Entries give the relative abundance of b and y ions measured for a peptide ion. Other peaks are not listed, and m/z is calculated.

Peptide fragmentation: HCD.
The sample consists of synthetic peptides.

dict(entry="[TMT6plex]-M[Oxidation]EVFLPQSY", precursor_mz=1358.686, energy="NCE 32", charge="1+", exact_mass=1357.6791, ions=[(752.385, 100, "b4"), (865.469, 76, "b5"), (605.317, 41, "b3"), (506.248, 23, "b2"), (494.225, 20, "y4"), (377.206, 6, "b1"), (607.309, 5, "y5"), (1090.580, 5, "b7"), (1177.612, 2, "b8"), (962.522, 1, "b6")])

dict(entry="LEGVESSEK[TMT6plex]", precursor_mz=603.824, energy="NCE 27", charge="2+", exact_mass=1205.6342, ions=[(808.425, 100, "y5"), (679.382, 86, "y4"), (592.350, 47, "y3"), (243.134, 40, "b2"), (964.515, 38, "y7"), (300.155, 32, "b3"), (376.276, 30, "y1"), (399.224, 30, "b4"), (505.318, 29, "y2"), (528.266, 19, "b5"), (482.761, 14, "y7(2+)"), (547.282, 11, "y8(2+)"), (615.298, 7, "b6"), (404.716, 6, "y5(2+)"), (907.493, 5, "y6"), (702.330, 3, "b7")])

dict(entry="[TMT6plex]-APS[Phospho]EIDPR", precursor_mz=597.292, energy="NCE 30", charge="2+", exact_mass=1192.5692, ions=[(272.172, 100, "y2"), (922.412, 18, "b6"), (301.207, 8, "b1"), (175.119, 4, "y1")])

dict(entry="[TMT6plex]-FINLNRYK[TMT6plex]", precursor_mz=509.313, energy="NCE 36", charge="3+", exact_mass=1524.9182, ions=[(376.276, 100, "y1"), (604.366, 90, "b3"), (539.339, 87, "y2"), (377.239, 51, "b1"), (490.323, 51, "b2"), (494.301, 43, "b6(2+)"), (575.351, 31, "y7(2+)"), (717.450, 24, "b4"), (518.809, 14, "y6(2+)"), (831.493, 12, "b5"), (348.224, 10, "y3(2+)"), (405.245, 7, "y4(2+)"), (461.787, 7, "y5(2+)"), (270.173, 4, "y2(2+)"), (1036.610, 4, "y6"), (809.483, 2, "y4"), (922.567, 2, "y5"), (1149.694, 2, "y7"), (695.440, 1, "y3")])